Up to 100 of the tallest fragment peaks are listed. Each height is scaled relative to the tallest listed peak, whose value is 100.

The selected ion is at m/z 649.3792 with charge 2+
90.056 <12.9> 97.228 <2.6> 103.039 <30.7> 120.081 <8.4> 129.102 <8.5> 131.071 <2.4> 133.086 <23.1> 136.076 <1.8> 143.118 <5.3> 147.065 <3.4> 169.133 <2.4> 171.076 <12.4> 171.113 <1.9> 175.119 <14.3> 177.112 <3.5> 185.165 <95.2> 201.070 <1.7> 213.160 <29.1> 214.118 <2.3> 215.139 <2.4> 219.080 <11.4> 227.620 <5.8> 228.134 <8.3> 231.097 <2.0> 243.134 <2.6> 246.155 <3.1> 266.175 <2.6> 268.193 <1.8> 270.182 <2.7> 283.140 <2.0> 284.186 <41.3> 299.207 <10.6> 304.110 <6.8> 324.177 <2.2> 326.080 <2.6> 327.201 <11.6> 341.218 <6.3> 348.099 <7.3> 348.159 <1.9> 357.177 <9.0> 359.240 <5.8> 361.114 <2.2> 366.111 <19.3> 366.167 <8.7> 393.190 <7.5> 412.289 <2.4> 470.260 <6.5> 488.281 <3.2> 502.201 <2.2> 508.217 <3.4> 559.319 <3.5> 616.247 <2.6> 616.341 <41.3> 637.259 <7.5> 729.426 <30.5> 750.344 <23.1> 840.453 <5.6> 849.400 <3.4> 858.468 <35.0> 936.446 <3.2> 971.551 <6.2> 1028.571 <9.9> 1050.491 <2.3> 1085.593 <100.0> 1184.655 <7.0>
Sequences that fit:
#1 IVGGLELGAELAR (confidence 99%)
Precursor mass error: +2.8 ppm | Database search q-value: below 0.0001 | Species: Myxococcus xanthus | Observed mass: 1296.744 Da | Order not fixed by the main ion series: none
What each peak is: 175.119 = y_1, 246.155 = y_2, 359.240 = y_3, 488.281 = y_4, 559.319 = y_5, 616.341 = y_6, 729.426 = y_7, 858.468 = y_8, 971.551 = y_9, 1028.571 = y_10, 1085.593 = y_11, 1184.655 = y_12, 213.160 = b_2, 270.182 = b_3, 327.201 = b_4, 840.453 = y_8-H2O, 185.165 = a_2, 299.207 = a_4, 143.118 = int(GL-CO), 171.113 = int(GL), 214.118 = int(VGG), 215.139 = int(LE-CO), 228.134 = int(GGL), 243.134 = int(LE), 357.177 = int(GGLE)

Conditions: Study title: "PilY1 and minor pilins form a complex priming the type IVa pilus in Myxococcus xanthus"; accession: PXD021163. Sample: Myxococcus xanthus DK 1622. Sample conditions: strain: DK1622 derivative. Enzyme used for proteolysis: trypsin. Spectrometer: Q Exactive.